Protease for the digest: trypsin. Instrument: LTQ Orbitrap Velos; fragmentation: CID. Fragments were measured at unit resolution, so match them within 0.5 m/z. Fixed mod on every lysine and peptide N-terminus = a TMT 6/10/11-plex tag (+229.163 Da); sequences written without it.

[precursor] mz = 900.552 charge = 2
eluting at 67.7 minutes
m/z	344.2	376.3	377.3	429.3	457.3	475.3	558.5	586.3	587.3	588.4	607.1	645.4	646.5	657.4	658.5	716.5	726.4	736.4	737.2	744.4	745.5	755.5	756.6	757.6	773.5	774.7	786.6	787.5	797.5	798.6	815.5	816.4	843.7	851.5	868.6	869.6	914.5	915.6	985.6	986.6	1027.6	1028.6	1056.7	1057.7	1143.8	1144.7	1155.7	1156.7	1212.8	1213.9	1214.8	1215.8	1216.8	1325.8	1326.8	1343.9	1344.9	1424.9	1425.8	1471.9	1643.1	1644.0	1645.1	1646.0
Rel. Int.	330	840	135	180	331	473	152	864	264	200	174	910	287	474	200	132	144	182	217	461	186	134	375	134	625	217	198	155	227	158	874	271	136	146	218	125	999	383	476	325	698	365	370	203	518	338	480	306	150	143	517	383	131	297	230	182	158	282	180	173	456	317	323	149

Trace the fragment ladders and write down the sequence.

In neutral form, the 2+ precursor at m/z 900.552 has a mass of 1799.089 Da.

We read the y series from the C-terminus, starting from water plus a proton (19.018):
y1 376.3: +357.3 = K(+229.16)
y2 475.3: +99.0 = V
y3 588.4: +113.1 = L/I
y4 645.4: +57.0 = G
y5 773.5: +128.1 = Q
y7 985.6: +212.1 = maybe D + P, or L/I + V; order not shown
y8 1056.7: +71.1 = A
y9 1143.8: +87.1 = S
y10 1214.8: +71.0 = A
y11 1343.9: +129.1 = E
Subtract the last y ion from the whole peptide (MH+): 456.2 = maybe A + R, or L/I + N, or Q + V, after taking off the terminal +229.16; order not shown

With a proton (1.007) as the starting point, the b ladder from the N-terminus reads:
b1 344.2: +343.2 = N with the terminal +229.16
b2 457.3: +113.1 = L/I
b3 586.3: +129.0 = E
b4 657.4: +71.1 = A
b5 744.4: +87.0 = S
b6 815.5: +71.1 = A
b7 914.5: +99.0 = V
b8 1027.6: +113.1 = L/I
b9 1155.7: +128.1 = Q
b10 1212.8: +57.1 = G
b11 1325.8: +113.0 = L/I
b12 1424.9: +99.1 = V
From the last b ion up to MH+ less water: 357.2 = K(+229.16)

The peptide in the match is NLEASAVIQGLVK, at 1799.092 Da by calculation. Telling L from I takes more than these masses.

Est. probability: 99%
Explained peaks:
914.5  b7
645.4  y4
815.5  b6
586.3  b3
376.3  y1
1027.6  b8
773.5  y5
1143.8  y9
1214.8  y10
1155.7  b9
985.6  y7
657.4  b4
475.3  y2
744.4  b5
1215.8  y10 M+1
915.6  b7 M+1
1056.7  y8
1028.6  b8 M+1
1144.7  y9 M+1
457.3  b2
344.2  b1
986.6  y7 M+1
1156.7  b9 M+1
1325.8  b11
646.5  y4 M+1
1424.9  b12
816.4  b6 M+1
587.3  b3 M+1
797.5  b6-H2O
868.6  y6-H2O
774.7  y5 M+1
1057.7  y8 M+1
588.4  y3
658.5  b4 M+1
745.5  b5 M+1
1343.9  y11
429.3  a2
1425.8  b12 M+1
1344.9  y11 M+1
558.5  a3
1212.8  b10
726.4  b5-H2O
1213.9  b10 M+1
377.3  y1 M+1
755.5  y5-H2O
716.5  a5
869.6  y6-H2O M+1